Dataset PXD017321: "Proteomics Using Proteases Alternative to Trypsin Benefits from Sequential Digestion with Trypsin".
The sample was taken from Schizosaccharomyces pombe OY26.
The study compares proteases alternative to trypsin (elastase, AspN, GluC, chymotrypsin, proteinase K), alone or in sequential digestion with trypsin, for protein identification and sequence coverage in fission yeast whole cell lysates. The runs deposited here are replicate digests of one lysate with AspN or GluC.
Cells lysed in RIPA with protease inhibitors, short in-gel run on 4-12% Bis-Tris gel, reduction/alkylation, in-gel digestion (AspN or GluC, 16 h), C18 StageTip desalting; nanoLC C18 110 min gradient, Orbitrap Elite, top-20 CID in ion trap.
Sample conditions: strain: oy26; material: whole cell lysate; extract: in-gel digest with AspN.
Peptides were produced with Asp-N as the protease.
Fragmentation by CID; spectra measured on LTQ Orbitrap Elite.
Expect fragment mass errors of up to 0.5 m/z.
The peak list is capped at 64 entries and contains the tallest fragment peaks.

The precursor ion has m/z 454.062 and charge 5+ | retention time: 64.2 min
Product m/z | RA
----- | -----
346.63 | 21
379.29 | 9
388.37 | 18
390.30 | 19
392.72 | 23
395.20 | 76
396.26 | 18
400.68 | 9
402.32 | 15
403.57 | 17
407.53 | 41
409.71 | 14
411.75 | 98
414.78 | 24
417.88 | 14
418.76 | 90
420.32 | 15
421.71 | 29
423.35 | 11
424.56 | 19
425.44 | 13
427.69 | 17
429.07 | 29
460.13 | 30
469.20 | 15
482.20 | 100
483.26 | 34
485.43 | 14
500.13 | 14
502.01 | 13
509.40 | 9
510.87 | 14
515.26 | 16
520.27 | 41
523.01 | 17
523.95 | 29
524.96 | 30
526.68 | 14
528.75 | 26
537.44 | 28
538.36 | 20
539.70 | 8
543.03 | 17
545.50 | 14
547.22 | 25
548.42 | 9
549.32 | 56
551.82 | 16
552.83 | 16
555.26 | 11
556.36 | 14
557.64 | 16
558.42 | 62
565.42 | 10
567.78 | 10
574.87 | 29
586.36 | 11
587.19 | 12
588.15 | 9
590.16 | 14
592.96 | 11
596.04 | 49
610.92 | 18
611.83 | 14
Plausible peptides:
1. DRFTIREKKVRELLSGRY | 99%
Modified residues: none; Molecular formula: C100H168N32O28; Intensity explained: 17%; Bond coverage: 3 of 17; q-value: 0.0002; Source protein: Vacuolar transporter chaperone complex subunit 2 (vtc2, O13718)
Fragment annotation: 395.20 y3, 396.26 y3 13C, 482.20 y4, 483.26 y4 13C, 520.27 b4